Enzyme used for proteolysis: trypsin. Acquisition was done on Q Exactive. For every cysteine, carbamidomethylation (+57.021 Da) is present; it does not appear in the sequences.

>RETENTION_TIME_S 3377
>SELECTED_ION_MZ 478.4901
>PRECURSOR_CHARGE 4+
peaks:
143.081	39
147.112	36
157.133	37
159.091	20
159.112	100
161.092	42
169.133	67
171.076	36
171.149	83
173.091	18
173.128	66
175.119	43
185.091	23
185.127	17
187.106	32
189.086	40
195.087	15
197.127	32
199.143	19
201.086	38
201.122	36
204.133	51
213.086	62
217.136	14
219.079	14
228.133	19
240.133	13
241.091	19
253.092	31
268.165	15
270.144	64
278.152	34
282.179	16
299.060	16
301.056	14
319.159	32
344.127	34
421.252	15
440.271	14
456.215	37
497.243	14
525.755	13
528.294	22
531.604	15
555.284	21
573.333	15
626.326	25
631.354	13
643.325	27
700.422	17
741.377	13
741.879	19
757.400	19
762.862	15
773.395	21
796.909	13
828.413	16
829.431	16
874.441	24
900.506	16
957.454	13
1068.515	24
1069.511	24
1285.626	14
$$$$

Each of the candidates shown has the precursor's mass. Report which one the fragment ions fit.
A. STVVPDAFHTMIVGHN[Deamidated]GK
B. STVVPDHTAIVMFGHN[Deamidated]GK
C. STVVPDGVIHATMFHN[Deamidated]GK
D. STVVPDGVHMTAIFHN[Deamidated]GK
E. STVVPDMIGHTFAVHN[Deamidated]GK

The answer is E. Matched ions (b and y): 8 for A, 9 for B, 8 for C, 8 for D and 16 for E.

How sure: 99%
Interpreted peaks: 147.112 y_1, 204.133 y_2, 319.159 y_3, 456.215 y_4, 555.284 y_5, 278.152 y_5 2+, 626.326 y_6, 773.395 y_7, 874.441 y_8, 1068.515 y_10, 762.862 y_14 2+, 189.086 b_2, 1285.626 b_12, 643.325 b_12 2+, 796.909 b_15 2+, 531.604 b_15 3+, 187.106 y_2-NH3, 497.243 y_9-H2O 2+, 525.755 y_10-H2O 2+, 171.076 b_2-H2O, 270.144 b_3-H2O, 161.092 a_2, 344.127 int PDM, 1069.511 y_10 isotope